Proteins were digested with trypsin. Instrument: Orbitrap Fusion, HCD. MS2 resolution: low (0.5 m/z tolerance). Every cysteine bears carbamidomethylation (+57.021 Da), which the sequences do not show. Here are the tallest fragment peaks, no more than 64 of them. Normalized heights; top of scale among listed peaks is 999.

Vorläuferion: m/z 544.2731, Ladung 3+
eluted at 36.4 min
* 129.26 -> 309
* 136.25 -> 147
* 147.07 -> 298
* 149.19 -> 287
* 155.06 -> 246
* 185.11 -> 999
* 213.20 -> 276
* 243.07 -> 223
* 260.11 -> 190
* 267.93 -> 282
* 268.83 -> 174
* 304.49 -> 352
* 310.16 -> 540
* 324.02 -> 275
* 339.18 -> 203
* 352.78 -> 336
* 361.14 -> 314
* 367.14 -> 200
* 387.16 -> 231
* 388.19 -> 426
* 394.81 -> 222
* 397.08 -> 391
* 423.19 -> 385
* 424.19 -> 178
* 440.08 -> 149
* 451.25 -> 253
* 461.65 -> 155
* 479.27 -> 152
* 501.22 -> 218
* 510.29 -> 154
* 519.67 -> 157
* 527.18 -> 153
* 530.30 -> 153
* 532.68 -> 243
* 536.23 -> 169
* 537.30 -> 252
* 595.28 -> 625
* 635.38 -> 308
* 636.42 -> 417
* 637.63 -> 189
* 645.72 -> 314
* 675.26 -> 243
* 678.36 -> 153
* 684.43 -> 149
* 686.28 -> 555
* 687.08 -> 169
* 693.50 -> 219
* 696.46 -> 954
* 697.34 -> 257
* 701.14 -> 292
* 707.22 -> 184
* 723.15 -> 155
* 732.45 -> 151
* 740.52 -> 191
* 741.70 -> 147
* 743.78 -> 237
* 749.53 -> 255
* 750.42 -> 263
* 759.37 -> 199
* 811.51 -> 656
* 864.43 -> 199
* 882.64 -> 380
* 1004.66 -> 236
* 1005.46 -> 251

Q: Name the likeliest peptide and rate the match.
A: LVEHGVNADTGDLYK (99%)

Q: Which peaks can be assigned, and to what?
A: 129.26 y1-H2O, 136.25 imm(Y), 147.07 y1, 185.11 a2, 213.20 b2, 310.16 y2, 423.19 y3, 479.27 b4, 536.23 b5, 595.28 y5, 635.38 b6, 645.72 y12^2, 678.36 y6-H2O, 696.46 y6, 697.34 y6 iso1, 749.53 b7, 759.37 y14^2, 811.51 y7, 882.64 y8

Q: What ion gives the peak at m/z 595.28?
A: It is y5 at m/z 595.28: the last 5 residues (GDLYK), charge 1+.